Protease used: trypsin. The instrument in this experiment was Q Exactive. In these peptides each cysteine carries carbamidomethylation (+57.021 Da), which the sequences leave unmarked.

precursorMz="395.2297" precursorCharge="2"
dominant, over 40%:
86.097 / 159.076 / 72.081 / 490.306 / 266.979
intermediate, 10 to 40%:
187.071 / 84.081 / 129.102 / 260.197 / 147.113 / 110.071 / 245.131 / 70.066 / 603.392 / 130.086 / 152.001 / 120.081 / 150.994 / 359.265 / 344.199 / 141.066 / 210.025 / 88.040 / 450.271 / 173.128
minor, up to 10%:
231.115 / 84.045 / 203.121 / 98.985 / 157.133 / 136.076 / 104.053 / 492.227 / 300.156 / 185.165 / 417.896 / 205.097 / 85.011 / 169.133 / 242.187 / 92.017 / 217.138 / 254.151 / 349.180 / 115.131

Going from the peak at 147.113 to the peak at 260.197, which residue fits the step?
Observed 113.084, residue mass 113.084, matched to leucine or isoleucine (L/I).

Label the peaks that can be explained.
y1 +K (147.113) | y2 +L (260.197) | y3 +V (359.265) | y4 +M (490.306) | y5 +L (603.392) | b2 +DA (187.071) | b3 +L (300.156) | y1-H2O (129.102) | y1-NH3 (130.086) | y2-H2O (242.187) | a1 (88.040) | a2 (159.076) | int. MV-CO (203.121) | int. LM-CO (217.138) | int. MV (231.115) | int. LM (245.131) | int. LMV (344.199) | imm V (72.081) | imm K-NH3 (84.081) | imm L/I (86.097) | imm M (104.053)

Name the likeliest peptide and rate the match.
DALMVLK, firm

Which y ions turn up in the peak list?
y1, y2, y3, y4 and y5.

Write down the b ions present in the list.
b2 and b3.

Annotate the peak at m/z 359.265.
m/z 359.265 represents y3, namely the last 3 residues (VLK), charge 1+.

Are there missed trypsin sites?
There are none.